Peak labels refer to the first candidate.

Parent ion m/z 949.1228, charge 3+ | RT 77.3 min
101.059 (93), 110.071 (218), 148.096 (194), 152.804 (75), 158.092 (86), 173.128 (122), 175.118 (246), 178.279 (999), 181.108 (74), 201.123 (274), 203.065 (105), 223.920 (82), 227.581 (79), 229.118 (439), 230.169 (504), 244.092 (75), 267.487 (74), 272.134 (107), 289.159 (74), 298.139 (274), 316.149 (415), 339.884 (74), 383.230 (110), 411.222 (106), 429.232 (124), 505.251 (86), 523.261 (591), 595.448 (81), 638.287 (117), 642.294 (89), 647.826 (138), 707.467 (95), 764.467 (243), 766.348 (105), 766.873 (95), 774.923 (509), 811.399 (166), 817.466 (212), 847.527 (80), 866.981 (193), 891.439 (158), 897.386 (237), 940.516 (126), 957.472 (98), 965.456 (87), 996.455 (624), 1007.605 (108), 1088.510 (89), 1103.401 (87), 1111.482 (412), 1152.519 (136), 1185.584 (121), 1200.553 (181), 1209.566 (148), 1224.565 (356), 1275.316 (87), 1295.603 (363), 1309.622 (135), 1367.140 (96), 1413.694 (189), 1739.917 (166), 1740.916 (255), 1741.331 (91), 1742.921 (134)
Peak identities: {"y1 +R": 175.12, "y2 +N": 289.16, "y4 +SF": 523.26, "y5 +D": 638.29, "y6 +Q": 766.35, "y7 +M": 897.39, "y8 +V": 996.46, "y9 +D": 1111.48, "y10 +L": 1224.57, "y11 +A": 1295.60, "y19 2+": 1152.52, "b2 +ID": 229.12, "b3 +S": 316.15, "b4 +L": 429.23, "b12": 1413.69, "b14 2+ +HA": 811.40, "y1-NH3": 158.09, "y2-NH3": 272.13, "y4-H2O": 505.25, "y20-NH3 2+": 1200.55, "b3-H2O": 298.14, "b4-H2O": 411.22, "b11-H2O 2+": 647.83, "b13-H2O 2+": 766.87, "a2": 201.12, "internal-DS": 203.07, "internal-EN": 244.09, "imm H": 110.07}
Sequences that fit:
#1 IDSLLENDRQQTHALDVMQDSFNR (confidence 0.99)
PTMs: none
Calculated monoisotopic mass: 2844.3461 Da
Bond coverage: 15 of 23
Source protein: Clusterin (CLU, P25473)
Order not shown by the fragments: I1-D2, E6-T12, S21-F22

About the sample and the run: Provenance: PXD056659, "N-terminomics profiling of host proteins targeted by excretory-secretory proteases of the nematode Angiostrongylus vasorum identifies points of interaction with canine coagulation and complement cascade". The study covers Canis lupus familiaris and Angiostrongylus vasorum. Conditions of this sample: material: serum; health: healthy; tmt channels: Angiostrongylus vasorum ESP-treated and PBS control, 5 dogs each; extract: post-polymer N-terminal peptides (TAILS). Proteolysis: trypsin. Instrument: Orbitrap Fusion Lumos (fragmentation by HCD).